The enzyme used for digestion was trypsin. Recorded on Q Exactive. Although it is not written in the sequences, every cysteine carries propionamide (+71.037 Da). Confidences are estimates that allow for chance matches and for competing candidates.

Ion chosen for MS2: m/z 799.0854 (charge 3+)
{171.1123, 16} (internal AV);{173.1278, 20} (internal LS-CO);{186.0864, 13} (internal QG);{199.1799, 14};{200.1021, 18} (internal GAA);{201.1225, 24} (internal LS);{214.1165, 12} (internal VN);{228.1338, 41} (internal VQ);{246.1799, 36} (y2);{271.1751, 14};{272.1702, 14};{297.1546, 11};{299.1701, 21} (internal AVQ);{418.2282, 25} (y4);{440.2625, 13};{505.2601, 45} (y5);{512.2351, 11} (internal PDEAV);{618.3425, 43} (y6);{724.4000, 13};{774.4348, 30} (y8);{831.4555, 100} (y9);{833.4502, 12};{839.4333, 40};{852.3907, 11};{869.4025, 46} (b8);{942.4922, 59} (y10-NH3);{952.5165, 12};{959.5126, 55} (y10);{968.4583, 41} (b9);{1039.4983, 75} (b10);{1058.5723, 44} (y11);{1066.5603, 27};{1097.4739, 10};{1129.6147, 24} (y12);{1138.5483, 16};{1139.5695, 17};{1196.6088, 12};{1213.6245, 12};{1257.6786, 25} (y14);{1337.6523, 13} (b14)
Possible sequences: {"KDVNPDEAVAVGAAVQGGVLSGDVK": 0.99}
Monoisotopic mass: 2394.2391 Da | Mass error: -2.0 ppm | Explained intensity: 77% | Bond coverage: 13 of 24